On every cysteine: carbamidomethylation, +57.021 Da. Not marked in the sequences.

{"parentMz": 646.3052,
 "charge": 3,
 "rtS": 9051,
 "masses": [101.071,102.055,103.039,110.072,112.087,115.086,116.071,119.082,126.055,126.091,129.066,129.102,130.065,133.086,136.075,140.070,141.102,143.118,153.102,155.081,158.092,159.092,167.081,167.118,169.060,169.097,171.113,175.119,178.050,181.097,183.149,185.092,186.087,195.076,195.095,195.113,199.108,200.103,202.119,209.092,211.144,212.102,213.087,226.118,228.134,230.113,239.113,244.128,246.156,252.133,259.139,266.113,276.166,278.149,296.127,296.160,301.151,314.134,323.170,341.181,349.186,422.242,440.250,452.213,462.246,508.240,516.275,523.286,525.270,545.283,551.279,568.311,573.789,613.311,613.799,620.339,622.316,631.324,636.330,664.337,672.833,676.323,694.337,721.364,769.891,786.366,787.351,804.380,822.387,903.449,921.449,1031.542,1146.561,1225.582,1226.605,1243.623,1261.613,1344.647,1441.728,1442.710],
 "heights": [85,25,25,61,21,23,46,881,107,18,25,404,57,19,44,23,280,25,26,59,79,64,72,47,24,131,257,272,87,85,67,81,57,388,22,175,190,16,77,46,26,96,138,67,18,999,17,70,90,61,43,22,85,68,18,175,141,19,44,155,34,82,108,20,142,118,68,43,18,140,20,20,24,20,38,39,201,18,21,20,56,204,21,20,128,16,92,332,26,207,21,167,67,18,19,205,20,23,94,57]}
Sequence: TQAPPTPDKVQMT[Phospho]WTR - high, 99%
Modifications: phosphorylation on T13
Formula: C81H130N23O28PS
Theoretical neutral mass: 1935.8914 Da
Error: +1.2 ppm
Share of listed intensity explained: 61%
Species: Homo sapiens
Precursor neutral mass: 1935.894 Da
Peaks accounted for: Imm-Q 101.071 | Imm-R-NH3 112.087 | internal-AP-CO 141.102 | y1-NH3 158.092 | Imm-W 159.092 | internal-PP-CO 167.118 | internal-AP 169.097 | internal-PT-CO 171.113 | y1 175.119 | internal-PT-H2O 181.097 | internal-PP 195.113 | internal-PT 199.108 | internal-QA 200.103 | a2 202.119 | b2-H2O 212.102 | b2-NH3 213.087 | internal-VQ 228.134 | b2 230.113 | internal-DK 244.128 | y2-NH3 259.139 | y2 276.166 | internal-PPT-H2O 278.149 | internal-PPT 296.160 | b3 301.151 | internal-TPD 314.134 | internal-PDK 341.181 | internal-PDKV 440.250 | y3 462.246 | internal-PPTPD 508.240 | y8-H3PO4²⁺ 516.275 | y4-H3PO4 545.283 | internal-PDKVQ 568.311 | b11-NH3²⁺ 573.789 | y10-H3PO4²⁺ 622.316 | internal-PPTPDK 636.330 | y11-H3PO4²⁺ 672.833 | b7-NH3 676.323 | y12-H3PO4²⁺ 721.364 | y13-H3PO4²⁺ 769.891 | y6-H3PO4 804.380 | y7-H3PO4 903.449 | y8-H3PO4 1031.542 | y10-H3PO4 1243.623 | y12-H3PO4 1441.728

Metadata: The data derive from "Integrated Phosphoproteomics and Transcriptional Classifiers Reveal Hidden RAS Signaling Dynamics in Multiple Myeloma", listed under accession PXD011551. Sample source (organism): Homo sapiens. The sample: health: multiple myeloma; strain: MM.1S; extract: phosphopeptide enrichment (Fe3+-IMAC). The peptides come from proteins digested with trypsin. The spectra come from Q Exactive Plus, and fragmentation was by HCD.